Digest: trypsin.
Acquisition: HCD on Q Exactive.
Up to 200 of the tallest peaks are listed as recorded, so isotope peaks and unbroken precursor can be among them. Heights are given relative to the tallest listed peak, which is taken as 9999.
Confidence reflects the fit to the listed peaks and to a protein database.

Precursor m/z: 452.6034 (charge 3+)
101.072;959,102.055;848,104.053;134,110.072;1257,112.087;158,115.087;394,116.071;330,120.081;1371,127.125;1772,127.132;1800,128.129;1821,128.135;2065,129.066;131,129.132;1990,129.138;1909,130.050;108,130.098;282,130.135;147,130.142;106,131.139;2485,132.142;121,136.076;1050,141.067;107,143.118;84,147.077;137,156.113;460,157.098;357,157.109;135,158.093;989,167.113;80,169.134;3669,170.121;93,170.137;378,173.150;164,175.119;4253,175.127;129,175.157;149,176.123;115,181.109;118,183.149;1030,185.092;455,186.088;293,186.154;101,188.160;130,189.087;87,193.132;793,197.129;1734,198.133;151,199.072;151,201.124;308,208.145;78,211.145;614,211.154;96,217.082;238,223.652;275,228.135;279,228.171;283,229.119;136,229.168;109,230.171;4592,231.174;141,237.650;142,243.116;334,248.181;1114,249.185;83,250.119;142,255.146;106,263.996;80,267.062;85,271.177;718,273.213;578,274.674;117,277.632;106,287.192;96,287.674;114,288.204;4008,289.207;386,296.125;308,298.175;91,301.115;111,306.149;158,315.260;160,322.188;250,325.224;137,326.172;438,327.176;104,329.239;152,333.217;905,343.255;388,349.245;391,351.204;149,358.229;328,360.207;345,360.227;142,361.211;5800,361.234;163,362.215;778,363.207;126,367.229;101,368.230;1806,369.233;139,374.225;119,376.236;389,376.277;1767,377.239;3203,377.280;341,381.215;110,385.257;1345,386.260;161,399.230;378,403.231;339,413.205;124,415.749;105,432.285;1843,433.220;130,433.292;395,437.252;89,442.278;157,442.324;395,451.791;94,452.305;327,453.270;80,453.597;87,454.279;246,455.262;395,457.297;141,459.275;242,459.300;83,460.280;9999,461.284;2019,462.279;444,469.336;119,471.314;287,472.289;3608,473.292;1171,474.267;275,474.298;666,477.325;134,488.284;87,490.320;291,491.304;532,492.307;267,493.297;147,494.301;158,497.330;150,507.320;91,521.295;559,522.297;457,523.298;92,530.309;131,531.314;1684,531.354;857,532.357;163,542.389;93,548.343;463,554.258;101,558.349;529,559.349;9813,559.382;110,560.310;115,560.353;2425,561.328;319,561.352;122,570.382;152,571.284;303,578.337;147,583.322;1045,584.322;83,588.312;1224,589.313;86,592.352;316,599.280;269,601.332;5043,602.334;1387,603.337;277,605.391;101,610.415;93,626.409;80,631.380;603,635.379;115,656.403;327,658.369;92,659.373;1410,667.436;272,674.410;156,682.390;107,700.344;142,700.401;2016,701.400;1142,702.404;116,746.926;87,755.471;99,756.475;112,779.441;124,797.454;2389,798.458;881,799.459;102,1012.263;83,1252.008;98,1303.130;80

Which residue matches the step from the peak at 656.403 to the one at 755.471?
That is a gap of 99.068, so it matches valine (V) (residue mass 99.068).

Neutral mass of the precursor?
That works out to 1354.788 Da: (m/z − 1.00728) × 3.

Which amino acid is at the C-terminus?
R, that is, arginine.

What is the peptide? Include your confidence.
[TMT6plex]-MVVPVESPIR, 0.99

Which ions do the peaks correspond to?
y1 at 175.119 | y2 at 288.204 | y3 at 385.257 | y3^2+ at 193.132 | y4 at 472.289 | y5 at 601.332 | y6 at 700.401 | y7 at 797.454 | y7^2+ at 399.230 | b1 at 361.211 | b2 at 460.280 | b3 at 559.349 | b4 at 656.403 | b5 at 755.471 | y1-H2O at 157.109 | y1-NH3 at 158.093 | y2-NH3 at 271.177 | y3-NH3 at 368.230 | y4-H2O at 454.279 | y4-NH3 at 455.262 | y4-NH3^2+ at 228.135 | y5-H2O at 583.322 | y6-H2O at 682.390 | y7-H2O at 779.441 | a1 at 333.217 | a2 at 432.285 | a3 at 531.354 | internal-SP-CO at 157.098 | internal-VP-CO at 169.134 | internal-PI-CO at 183.149 | internal-SP at 185.092 | internal-ES-CO at 189.087 | internal-VP at 197.129 | internal-ES-H2O at 199.072 | internal-VE-CO at 201.124 | internal-PI at 211.145 | internal-ES at 217.082 | internal-VE at 229.119 | internal-SPI at 298.175 | internal-PVE at 326.172 | internal-PVES at 413.205 | Imm-E at 102.055 | Imm-M at 104.053 | Imm-R-NH3 at 112.087 | whole tag at 230.171 | reporter ion at 127.125 | reporter ion at 127.132 | reporter ion at 128.129 | reporter ion at 128.135 | reporter ion at 129.132 | reporter ion at 129.138 | reporter ion at 130.135 | reporter ion at 130.142 | reporter ion at 131.139 | reporter ion 13C at 132.142 | internal-VP-CO 13C at 170.137 | y1 13C at 176.123 | internal-VP 13C at 198.133 | whole tag 13C at 231.174 | y2 13C at 289.207 | internal-PVE 13C at 327.176 | b1 13C at 362.215 | y3-NH3 13C at 369.233 | y3 13C at 386.260 | a2 13C at 433.292 | b2 13C at 461.284 | y4 13C at 473.292 | y4 13C2 at 474.298 | a3 13C at 532.357 | b3 13C at 560.353 | b3 13C2 at 561.352 | y5-H2O 13C at 584.322 | y5 13C at 602.334 | y5 13C2 at 603.337 | y6 13C at 701.400 | y6 13C2 at 702.404 | y7 13C at 798.458 | y7 13C2 at 799.459

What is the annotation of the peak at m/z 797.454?
The peak at m/z 797.454 comes from y7, that is, the last 7 residues (PVESPIR), charge 1+.

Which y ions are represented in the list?
y1, y2, y3, y4, y5, y6 and y7.

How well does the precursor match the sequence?
Taking 452.6021 as the calculated m/z, the error equals +2.8 ppm.

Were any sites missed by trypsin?
No missed sites.